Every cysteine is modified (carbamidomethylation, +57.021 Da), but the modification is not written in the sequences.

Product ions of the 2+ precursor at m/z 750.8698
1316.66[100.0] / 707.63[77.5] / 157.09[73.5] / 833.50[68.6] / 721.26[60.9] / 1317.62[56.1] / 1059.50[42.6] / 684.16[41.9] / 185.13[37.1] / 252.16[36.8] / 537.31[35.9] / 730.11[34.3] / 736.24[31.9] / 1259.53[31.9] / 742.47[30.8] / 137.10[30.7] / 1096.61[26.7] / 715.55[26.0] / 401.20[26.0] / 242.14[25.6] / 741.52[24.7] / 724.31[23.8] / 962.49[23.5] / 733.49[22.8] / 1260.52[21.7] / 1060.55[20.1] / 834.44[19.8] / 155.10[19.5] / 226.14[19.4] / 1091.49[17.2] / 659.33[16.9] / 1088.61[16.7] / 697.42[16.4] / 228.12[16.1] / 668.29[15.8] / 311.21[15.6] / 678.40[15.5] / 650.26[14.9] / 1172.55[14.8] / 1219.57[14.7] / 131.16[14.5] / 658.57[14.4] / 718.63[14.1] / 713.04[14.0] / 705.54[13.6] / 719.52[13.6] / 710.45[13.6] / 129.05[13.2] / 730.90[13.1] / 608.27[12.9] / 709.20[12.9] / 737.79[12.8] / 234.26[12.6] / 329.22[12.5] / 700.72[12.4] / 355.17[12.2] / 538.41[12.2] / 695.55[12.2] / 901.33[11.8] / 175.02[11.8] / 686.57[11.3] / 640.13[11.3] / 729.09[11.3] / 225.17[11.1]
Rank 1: SPPGAEEPQAPPASR(+10)
Assignment confidence: almost certain
Elemental formula: C57[13C]6H99N15[15N]4O23; Calculated mass: 1499.7244 Da; Precursor mass error: +0.4 ppm; Explained intensity: 40%; Bonds covered: 9 of 14; Protein: Reticulophagy regulator 3 (RETREG3, Q86VR2); Taxon: Homo sapiens; Observed mass: 1499.725 Da; Residues the ladder does not order: G4-A5, P11-R15
Interpreted peaks:
y13 1316.66
y14²⁺ 707.63
a2 157.09
y8 833.50
y13+i 1317.62
y1 or b2 185.13
y5 537.31
y7 736.24
y9 962.49
y8+i 834.44
y10 1091.49
b7 668.29
a4 311.21
b7-H2O 650.26
y12 1219.57
y6 608.27
y5+i 538.41

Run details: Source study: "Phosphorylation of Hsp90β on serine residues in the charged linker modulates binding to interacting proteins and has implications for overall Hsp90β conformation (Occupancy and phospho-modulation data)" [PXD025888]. Sample origin: Homo sapiens. The instrument used was Orbitrap Fusion. Expect fragment mass errors of up to 0.5 m/z.